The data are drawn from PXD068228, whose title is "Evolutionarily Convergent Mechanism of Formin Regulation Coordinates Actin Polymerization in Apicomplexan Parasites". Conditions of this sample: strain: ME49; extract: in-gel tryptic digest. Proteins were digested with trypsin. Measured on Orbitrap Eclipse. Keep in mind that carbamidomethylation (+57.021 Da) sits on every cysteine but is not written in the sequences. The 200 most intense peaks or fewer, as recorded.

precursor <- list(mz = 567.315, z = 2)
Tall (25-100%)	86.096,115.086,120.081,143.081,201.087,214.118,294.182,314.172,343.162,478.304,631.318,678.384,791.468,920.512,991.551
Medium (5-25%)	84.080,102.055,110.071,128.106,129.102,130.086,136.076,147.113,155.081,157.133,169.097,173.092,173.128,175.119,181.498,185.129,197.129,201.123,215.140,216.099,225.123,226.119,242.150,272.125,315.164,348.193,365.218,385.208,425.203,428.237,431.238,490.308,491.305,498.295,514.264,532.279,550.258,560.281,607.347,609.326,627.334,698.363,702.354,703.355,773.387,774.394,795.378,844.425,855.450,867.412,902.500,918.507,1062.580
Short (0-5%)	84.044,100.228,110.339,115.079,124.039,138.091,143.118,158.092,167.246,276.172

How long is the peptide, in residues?
11 residues in total.

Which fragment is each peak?
y1 147.113, y2 294.182, y3 365.218, y4 478.304, y5 607.347, y6 678.384, y7 791.468, y8 920.512, y9 991.551, y10 1062.580, b2 143.081, b3 214.118, b4 343.162, y1-H2O 129.102, y1-NH3 130.086, y2-H2O 276.172, y3-NH3 348.193, y8-H2O 902.500, a2 115.086, a4 315.164, internal-IA-CO 157.133, internal-AE-CO 173.092, internal-IA 185.129, internal-AE 201.087, internal-AAE 272.125, internal-AEI 314.172, internal-AAEI 385.208, imm. E-H2O 84.044, imm. K-NH3 84.080, imm. L/I 86.096, imm. E 102.055, imm. F 120.081

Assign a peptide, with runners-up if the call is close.
AAAEIAELAFK, probability 0.99

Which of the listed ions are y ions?
y1, y2, y3, y4, y5, y6, y7, y8, y9 and y10.

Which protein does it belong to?
Protein phosphatase (TGME49_254410, S8GIL8), residues 563 to 573.

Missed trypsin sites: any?
None present.

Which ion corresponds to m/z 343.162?
m/z 343.162 is assigned as b4, that is, the first 4 residues (AAAE), charge 1+.